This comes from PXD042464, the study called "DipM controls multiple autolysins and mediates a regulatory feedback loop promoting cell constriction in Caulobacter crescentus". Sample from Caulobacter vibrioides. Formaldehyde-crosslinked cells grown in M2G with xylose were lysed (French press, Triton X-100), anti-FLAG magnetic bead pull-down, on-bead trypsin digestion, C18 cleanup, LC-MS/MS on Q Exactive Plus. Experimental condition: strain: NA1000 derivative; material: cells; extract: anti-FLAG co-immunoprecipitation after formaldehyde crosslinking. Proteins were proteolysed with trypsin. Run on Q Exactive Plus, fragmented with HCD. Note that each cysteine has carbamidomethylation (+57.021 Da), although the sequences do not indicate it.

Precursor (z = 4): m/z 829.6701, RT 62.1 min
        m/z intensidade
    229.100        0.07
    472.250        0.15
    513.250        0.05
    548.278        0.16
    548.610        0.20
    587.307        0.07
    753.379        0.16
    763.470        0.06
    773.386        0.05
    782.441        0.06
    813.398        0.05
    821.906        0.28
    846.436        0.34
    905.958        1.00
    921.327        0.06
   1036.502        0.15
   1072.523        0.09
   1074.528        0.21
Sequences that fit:
* KGM[Oxidation]DTLALPMVANFPAPPTEEASTAIWRER (probable, 90%)
PTMs: oxidation on M3
Calculated mass: 3314.6428 Da
Mass error: +2.6 ppm
Share of listed intensity explained: 94%
Cleavages seen: 8 of 29
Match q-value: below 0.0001
Precursor neutral mass: 3314.651 Da
Stretches of unproven order: K1-L8, N13-F14, P15-A16, P18-R30
Fragment assignments: 905.958 y16++, 846.436 b8, 821.906 y14++, 1074.528 b10, 548.610 y14+++ 13C, 753.379 b14++, 548.278 y14+++, 1036.502 y18++, 472.250 b9++, 587.307 b11++, 229.100 internal PM, 782.441 b8-CH4SO, 773.386 y13++, 813.398 y14-NH3++, 513.250 internal PMVAN